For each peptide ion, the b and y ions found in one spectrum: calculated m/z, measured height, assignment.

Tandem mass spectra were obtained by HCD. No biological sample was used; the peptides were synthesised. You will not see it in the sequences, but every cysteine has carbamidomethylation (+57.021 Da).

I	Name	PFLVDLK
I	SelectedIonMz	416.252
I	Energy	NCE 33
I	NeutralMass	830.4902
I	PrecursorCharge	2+
147.113 ... 0.760 = y1
245.128 ... 0.686 = b2
260.197 ... 1.000 = y2
358.213 ... 0.221 = b3
375.224 ... 0.243 = y3
474.292 ... 0.169 = y4
572.308 ... 0.167 = b5
587.376 ... 0.268 = y5
734.445 ... 0.443 = y6
END

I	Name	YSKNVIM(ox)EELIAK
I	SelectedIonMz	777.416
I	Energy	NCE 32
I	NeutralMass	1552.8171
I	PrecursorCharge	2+
147.113 ... 0.429 = y1
218.150 ... 1.000 = y2
251.103 ... 0.134 = b2
331.234 ... 0.392 = y3
379.198 ... 0.212 = b3
444.318 ... 0.264 = y4
491.239 ... 0.108 = b8(2+)
493.241 ... 0.461 = b4
555.760 ... 0.167 = b9(2+)
573.361 ... 0.171 = y5
592.309 ... 0.439 = b5
612.302 ... 0.089 = b10(2+)
652.368 ... 0.858 = y11(2+)
695.884 ... 0.293 = y12(2+)
702.403 ... 0.187 = y6
705.393 ... 0.161 = b6
849.439 ... 0.543 = y7
852.428 ... 0.085 = b7
962.523 ... 0.862 = y8
981.471 ... 0.059 = b8
1061.591 ... 0.336 = y9
1110.514 ... 0.254 = b9
1175.634 ... 0.613 = y10
1223.598 ... 0.307 = b10
1336.682 ... 0.147 = b11
1390.761 ... 0.055 = y12
END

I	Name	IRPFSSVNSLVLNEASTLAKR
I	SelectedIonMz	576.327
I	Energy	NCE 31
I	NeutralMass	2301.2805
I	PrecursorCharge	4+
175.119 ... 0.137 = y1
257.660 ... 0.007 = b4(2+)
270.192 ... 0.117 = b2
294.695 ... 0.013 = y5(2+)
303.214 ... 0.048 = y2
338.211 ... 0.020 = y6(2+)
344.692 ... 0.036 = b6(2+)
368.212 ... 0.019 = y10(3+)
373.730 ... 0.046 = y7(2+)
374.251 ... 0.093 = y3
394.227 ... 0.044 = b7(2+)
401.235 ... 0.024 = y11(3+)
438.251 ... 0.053 = y8(2+)
451.248 ... 0.096 = b8(2+)
487.335 ... 0.078 = y4
494.764 ... 0.173 = b9(2+)
495.272 ... 0.492 = y9(2+)
514.314 ... 0.086 = b4
551.306 ... 0.035 = b10(2+)
551.814 ... 0.837 = y10(2+)
588.383 ... 0.115 = y5
601.346 ... 1.000 = b5
601.349 ... 1.000 = y11(2+)
657.382 ... 0.025 = b12(2+)
657.891 ... 0.289 = y12(2+)
675.415 ... 0.345 = y6
678.372 ... 0.010 = y19(3+)
688.378 ... 0.692 = b6
701.407 ... 0.258 = y13(2+)
746.452 ... 0.356 = y7
758.428 ... 0.345 = y14(2+)
778.925 ... 0.072 = b14(2+)
787.446 ... 0.383 = b7
807.962 ... 0.024 = y15(2+)
875.495 ... 0.218 = y8
901.489 ... 0.119 = b8
988.521 ... 0.132 = b9
989.537 ... 0.430 = y9
1101.605 ... 0.065 = b10
1102.621 ... 0.267 = y10
1200.674 ... 0.012 = b11
1201.690 ... 0.070 = y11
END

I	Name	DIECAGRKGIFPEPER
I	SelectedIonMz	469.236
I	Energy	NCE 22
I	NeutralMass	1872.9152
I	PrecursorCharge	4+
175.119 ... 0.031 = y1
229.118 ... 0.144 = b2
304.162 ... 0.015 = y2
314.158 ... 0.064 = y5(2+)
358.161 ... 0.014 = b3
387.693 ... 0.008 = y6(2+)
401.214 ... 0.496 = y3
416.545 ... 0.019 = b11(3+)
448.896 ... 0.080 = b12(3+)
491.910 ... 0.056 = b13(3+)
506.261 ... 0.077 = y13(3+)
530.257 ... 0.027 = y4
549.275 ... 1.000 = y14(3+)
550.779 ... 0.009 = b10(2+)
586.970 ... 0.015 = y15(3+)
624.314 ... 0.181 = b11(2+)
627.310 ... 0.057 = y5
678.873 ... 0.015 = y12(2+)
737.361 ... 0.048 = b13(2+)
END

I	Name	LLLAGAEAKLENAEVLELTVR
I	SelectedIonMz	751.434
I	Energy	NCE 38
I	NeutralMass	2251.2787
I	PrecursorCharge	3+
175.119 ... 0.597 = y1
227.175 ... 1.000 = b2
274.187 ... 0.087 = y2
340.259 ... 0.157 = b3
375.235 ... 0.182 = y3
488.319 ... 0.302 = y4
617.362 ... 0.293 = y5
730.446 ... 0.358 = y6
757.433 ... 0.121 = y13(2+)
829.514 ... 0.351 = y7
958.557 ... 0.235 = y8
1029.594 ... 0.292 = y9
1143.637 ... 0.428 = y10
1272.679 ... 0.489 = y11
1385.763 ... 0.403 = y12
1513.858 ... 0.107 = y13
END

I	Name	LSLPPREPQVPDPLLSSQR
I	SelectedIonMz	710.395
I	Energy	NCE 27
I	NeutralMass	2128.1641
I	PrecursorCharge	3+
175.119 ... 0.051 = y1
201.123 ... 0.136 = b2
314.207 ... 0.036 = b3
390.210 ... 0.044 = y3
400.735 ... 0.436 = y7(2+)
458.248 ... 0.037 = y8(2+)
477.242 ... 0.153 = y4
506.775 ... 0.797 = y9(2+)
508.313 ... 0.016 = b5
509.788 ... 0.212 = b9(2+)
556.309 ... 0.066 = y10(2+)
559.322 ... 0.145 = b10(2+)
590.326 ... 0.159 = y5
703.410 ... 0.052 = y6
713.888 ... 0.019 = b13(2+)
800.462 ... 0.723 = y7
811.436 ... 0.018 = y14(2+)
859.963 ... 0.178 = y15(2+)
908.489 ... 1.000 = y16(2+)
915.489 ... 0.126 = y8
965.031 ... 0.102 = y17(2+)
1008.547 ... 0.097 = y18(2+)
1012.542 ... 0.873 = y9
1018.568 ... 0.254 = b9
1111.611 ... 0.020 = y10
1117.636 ... 0.515 = b10
1329.716 ... 0.038 = b12
END

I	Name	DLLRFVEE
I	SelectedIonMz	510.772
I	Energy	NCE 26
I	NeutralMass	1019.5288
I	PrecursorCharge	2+
148.060 ... 0.813 = y1
229.118 ... 0.427 = b2
277.103 ... 0.252 = y2
323.190 ... 0.041 = b5(2+)
342.202 ... 0.036 = b3
372.724 ... 0.066 = b6(2+)
376.171 ... 0.037 = y3
396.716 ... 0.008 = y6(2+)
437.245 ... 0.076 = b7(2+)
453.258 ... 0.008 = y7(2+)
498.303 ... 0.158 = b4
523.240 ... 0.027 = y4
645.372 ... 0.352 = b5
679.341 ... 0.261 = y5
744.440 ... 1.000 = b6
792.425 ... 0.711 = y6
873.483 ... 0.812 = b7
END

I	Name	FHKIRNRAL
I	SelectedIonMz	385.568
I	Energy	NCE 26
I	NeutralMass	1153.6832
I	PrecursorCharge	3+
132.102 ... 0.029 = y1
285.135 ... 0.239 = b2
315.196 ... 0.017 = y5(2+)
371.738 ... 0.112 = y6(2+)
435.785 ... 1.000 = y7(2+)
473.283 ... 0.013 = y4
504.315 ... 0.844 = y8(2+)
END